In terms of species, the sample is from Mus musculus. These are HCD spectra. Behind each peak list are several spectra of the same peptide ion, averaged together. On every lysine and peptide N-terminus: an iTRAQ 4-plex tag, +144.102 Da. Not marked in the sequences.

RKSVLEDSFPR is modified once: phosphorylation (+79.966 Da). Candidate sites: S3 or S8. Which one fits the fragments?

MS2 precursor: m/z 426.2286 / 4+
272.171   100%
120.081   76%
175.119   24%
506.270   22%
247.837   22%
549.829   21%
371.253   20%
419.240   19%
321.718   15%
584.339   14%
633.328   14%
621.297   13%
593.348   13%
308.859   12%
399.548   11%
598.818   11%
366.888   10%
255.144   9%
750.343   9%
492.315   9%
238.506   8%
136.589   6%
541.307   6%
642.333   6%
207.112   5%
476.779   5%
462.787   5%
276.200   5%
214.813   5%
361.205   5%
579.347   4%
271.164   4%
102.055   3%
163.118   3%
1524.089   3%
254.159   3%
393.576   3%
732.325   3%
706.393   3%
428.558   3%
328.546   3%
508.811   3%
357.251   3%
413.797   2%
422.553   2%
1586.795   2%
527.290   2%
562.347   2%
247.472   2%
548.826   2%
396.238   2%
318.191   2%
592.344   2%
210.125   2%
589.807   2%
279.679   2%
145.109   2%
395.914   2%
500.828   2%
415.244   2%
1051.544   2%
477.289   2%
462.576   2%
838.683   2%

The location is S3: RKS[Phospho]VLEDSFPR. The modification must be on S3, not on S8, to fit b7+++ at 399.548, y4+ at 506.270 and y5+ at 621.297.

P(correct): 99%
Assigned peaks: y2+ at 272.171, imm. F at 120.081, y1+ at 175.119, y4+ at 506.270, b7-H3PO4++ at 549.829, b4-H3PO4++ at 371.253, y3+ at 419.240, b3-H3PO4++ at 321.718, b8-H2O++ at 633.328, y5+ at 621.297, b8-H3PO4++ at 593.348, b7+++ at 399.548, b7++ at 598.818, y2-NH3+ at 255.144, y6+ at 750.343, b6-H3PO4++ at 492.315, y2++ at 136.589, b6++ at 541.307, b8++ at 642.333, b5++ at 476.779, b6+++ at 361.205, imm. E at 102.055, y2-H2O+ at 254.159, y6-H2O+ at 732.325, b8+++ at 428.558, b3+++ at 247.472, b5+++ at 318.191, y3++ at 210.125, b7-H2O++ at 589.807, cleaved tag at 145.109, b5++ iso1 at 477.289